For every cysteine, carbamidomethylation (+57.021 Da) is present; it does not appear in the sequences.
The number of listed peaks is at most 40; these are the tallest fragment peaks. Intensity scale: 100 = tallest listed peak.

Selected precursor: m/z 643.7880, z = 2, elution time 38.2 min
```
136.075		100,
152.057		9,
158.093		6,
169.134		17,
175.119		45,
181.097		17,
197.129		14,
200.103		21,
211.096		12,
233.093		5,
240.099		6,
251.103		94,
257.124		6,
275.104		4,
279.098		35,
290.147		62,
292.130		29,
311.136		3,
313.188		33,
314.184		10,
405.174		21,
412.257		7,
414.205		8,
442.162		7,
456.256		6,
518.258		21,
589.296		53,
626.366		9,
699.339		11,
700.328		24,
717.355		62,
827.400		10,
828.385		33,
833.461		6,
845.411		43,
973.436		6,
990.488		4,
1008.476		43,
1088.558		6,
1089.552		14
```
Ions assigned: 175.119 y1 +R, 290.147 y2 +D, 405.174 y3 +D, 518.258 y4 +I, 589.296 y5 +A, 717.355 y6 +Q, 845.411 y7 +Q, 1008.476 y8 +Y, 279.098 b2 +DY, 442.162 b3 +Y, 158.093 y1-NH3, 699.339 y6-H2O, 700.328 y6-NH3, 827.400 y7-H2O, 828.385 y7-NH3, 414.205 y7-H2O++, 251.103 a2, 200.103 internal-QA, 257.124 internal-QQ, 292.130 internal-YQ, 313.188 internal-QAI, 136.075 imm Y
Candidates, best first:
1. DYYQQAIDDR, near certain
Modified residues: none | Matched intensity: 83% | Bonds covered: 8 of 9 | Protein: TPR domain protein (BruAb1_0425, Q57EW3) | Residues: 203-212 | Protein's organism: Brucella abortus | Observed mass: 1285.561 Da | Order taken from the database: D1-Y2

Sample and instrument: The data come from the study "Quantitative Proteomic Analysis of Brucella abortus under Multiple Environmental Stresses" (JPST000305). Species of origin: Brucella abortus. Conditions of this sample: strain: 104-M; material: cells. Digestion enzyme: trypsin. Spectra from Q Exactive.